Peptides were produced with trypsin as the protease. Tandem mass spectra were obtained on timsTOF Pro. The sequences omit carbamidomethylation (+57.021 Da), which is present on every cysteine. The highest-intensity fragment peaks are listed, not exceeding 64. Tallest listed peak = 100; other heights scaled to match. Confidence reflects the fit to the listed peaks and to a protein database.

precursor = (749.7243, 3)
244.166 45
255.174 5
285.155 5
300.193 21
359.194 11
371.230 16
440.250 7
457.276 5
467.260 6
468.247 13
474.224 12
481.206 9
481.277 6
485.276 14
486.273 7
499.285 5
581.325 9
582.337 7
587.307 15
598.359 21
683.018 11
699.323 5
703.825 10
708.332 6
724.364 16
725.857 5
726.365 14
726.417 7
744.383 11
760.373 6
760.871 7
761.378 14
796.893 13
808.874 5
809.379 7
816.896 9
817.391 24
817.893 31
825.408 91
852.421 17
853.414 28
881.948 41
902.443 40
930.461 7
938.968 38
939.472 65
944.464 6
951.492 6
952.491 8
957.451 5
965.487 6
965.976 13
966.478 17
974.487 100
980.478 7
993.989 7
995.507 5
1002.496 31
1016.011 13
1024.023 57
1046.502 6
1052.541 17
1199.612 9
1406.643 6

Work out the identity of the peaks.
y2 +PK 244.166, y3 +D 359.194, y4 +D 474.224, y5 +L 587.307, y6 +H 724.364, y7 +Q 852.421, y8 +V 951.492, y9 +T 1052.541, y10 +F 1199.612, y12++ +NH 725.857, y13++ +A 761.378, y14++ +A 796.893, y15++ +G 825.408, y16++ +L 881.948, y17++ +N 938.968, y18++ +A 974.487, y19++ +V 1024.023, y19+++ 683.018, b3 +SLV 300.193, b4 +A 371.230, b5 +N 485.276, b6 +L 598.359, b8 +GA 726.417, b19++ 1002.496, y5-H2O++ 285.155, y15-NH3++ 816.896, y17-NH3++ 930.461, y18-H2O++ 965.487, y18-NH3++ 965.976, b5-H2O 467.260, b5-NH3 468.247, b6-NH3 581.325, b19-NH3++ 993.989, a5 457.276, HLDD internal 481.206, y17++ M+1 939.472, y8 M+1 952.491, y18-NH3++ M+1 966.478

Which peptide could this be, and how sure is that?
SLVANLGAANHFTVQHLDDPK, 99%